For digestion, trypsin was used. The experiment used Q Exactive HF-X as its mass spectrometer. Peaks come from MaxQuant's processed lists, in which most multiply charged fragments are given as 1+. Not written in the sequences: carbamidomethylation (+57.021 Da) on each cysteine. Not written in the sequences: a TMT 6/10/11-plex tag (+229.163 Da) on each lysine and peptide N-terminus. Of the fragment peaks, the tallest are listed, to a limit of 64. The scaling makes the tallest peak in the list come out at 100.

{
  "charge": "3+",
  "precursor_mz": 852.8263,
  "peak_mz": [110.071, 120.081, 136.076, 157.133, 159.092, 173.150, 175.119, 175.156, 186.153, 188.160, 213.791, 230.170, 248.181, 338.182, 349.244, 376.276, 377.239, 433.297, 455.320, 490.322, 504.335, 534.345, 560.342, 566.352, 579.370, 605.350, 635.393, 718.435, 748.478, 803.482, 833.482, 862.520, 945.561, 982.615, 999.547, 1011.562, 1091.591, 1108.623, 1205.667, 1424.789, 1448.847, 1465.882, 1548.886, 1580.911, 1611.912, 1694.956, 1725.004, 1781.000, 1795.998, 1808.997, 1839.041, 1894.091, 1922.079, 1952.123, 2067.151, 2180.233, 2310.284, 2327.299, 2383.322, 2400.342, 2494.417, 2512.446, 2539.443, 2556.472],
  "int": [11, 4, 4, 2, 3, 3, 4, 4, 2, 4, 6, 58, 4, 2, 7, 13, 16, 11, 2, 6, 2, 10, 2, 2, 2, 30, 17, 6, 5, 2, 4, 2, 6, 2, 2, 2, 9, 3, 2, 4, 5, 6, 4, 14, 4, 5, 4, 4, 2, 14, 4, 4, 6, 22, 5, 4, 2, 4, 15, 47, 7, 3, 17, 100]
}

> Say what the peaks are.
  120.081 immonium F
  136.076 immonium Y
  230.170 cleaved tag
  349.244 a1
  376.276 y1
  377.239 b1
  433.297 y2
  490.322 b2
  534.345 y3
  605.350 b3
  635.393 y4
  718.435 b4
  748.478 y5
  862.520 y6
  945.561 b6
  1091.591 y8
  1108.623 b7
  1448.847 y9
  1465.882 b8
  1580.911 b9
  1611.912 y10
  1694.956 b10
  1725.004 y11
  1781.000 a11
  1808.997 b11
  1839.041 y12
  1894.091 a12
  1922.079 b12
  1952.123 y13
  2067.151 y14
  2180.233 y15
  2556.472 prec

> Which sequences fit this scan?
FLDINLYKDNNITTGK
Chance of being right: 99%

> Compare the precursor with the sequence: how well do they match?
By calculation the m/z is 852.8262, which means an error of +0.1 ppm.

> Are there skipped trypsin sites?
n = 1; after K8.